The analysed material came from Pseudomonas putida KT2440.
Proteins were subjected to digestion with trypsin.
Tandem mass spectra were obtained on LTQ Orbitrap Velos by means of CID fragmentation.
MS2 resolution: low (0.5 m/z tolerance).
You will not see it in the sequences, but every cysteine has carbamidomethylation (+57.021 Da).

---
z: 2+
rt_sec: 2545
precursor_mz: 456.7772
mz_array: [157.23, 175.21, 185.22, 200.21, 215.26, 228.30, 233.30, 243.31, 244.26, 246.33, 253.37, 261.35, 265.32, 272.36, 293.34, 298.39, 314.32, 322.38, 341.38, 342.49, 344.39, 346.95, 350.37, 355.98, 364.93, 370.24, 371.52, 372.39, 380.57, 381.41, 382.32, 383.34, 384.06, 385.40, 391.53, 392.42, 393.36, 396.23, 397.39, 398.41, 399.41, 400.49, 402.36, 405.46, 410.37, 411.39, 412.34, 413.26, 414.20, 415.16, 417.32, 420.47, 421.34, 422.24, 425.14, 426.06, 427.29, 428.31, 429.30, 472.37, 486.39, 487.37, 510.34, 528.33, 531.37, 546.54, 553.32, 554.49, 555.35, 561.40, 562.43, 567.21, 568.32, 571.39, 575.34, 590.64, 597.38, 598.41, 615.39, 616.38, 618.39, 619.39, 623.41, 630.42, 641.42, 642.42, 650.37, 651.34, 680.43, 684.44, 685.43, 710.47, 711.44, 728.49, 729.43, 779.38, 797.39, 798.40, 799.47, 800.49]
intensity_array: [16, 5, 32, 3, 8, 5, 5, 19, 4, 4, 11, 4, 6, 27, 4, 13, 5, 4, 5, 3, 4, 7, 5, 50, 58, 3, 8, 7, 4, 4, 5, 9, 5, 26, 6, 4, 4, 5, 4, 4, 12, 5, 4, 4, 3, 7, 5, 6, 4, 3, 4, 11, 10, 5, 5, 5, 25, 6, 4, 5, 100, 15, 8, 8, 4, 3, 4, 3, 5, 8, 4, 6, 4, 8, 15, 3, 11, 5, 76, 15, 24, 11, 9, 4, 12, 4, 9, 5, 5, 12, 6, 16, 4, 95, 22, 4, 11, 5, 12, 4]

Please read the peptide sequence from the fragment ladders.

Precursor m/z 456.7772 at 2+ works out to 911.540 Da neutral mass.

y fragments, read from the C-terminus, starting with one water and one proton (19.018):
y1 175.21: +156.19 = R
y2 272.36: +97.15 = P
y3 385.40: +113.04 = L/I
y4 486.39: +100.99 = T
y5 615.39: +129.00 = E
y6 728.49: +113.10 = L/I
y7 799.47: +70.98 = A
From the final y ion to the full peptide (MH+): 113.08 = L/I

From a start of one proton (1.007), the b ions read from the N-terminal end:
b2 185.22: +184.21 = maybe A + L/I, or P + S; order not shown
b3 298.39: +113.17 = L/I
b4 427.29: +128.90 = E
b5 528.33: +101.04 = T
b6 641.42: +113.09 = L/I
Subtract the last b ion from the whole peptide (MH+, less water): 253.12 = maybe P + R; order not shown

The peptide assignment is LALETLPR, for which the calculated mass is 911.544 Da. Telling L from I takes more than these masses.

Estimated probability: 0.99
Identified fragments:
- 175.21: y(1)+
- 272.36: y(2)+
- 385.40: y(3)+
- 486.39: y(4)+
- 615.39: y(5)+
- 728.49: y(6)+
- 364.93: y(6)++
- 799.47: y(7)+
- 185.22: b(2)+
- 298.39: b(3)+
- 427.29: b(4)+
- 528.33: b(5)+
- 641.42: b(6)+
- 597.38: y(5)-H2O+
- 355.98: y(6)-H2O++
- 510.34: b(5)-H2O+
- 623.41: b(6)-H2O+
- 157.23: a(2)+
- 710.47: y(6)-H2O+ or a(7)+
- 428.31: b(4)+ 13C
- 487.37: y(4)+ 13C
- 616.38: y(5)+ 13C
- 642.42: b(6)+ 13C
- 729.43: y(6)+ 13C
- 800.49: y(7)+ 13C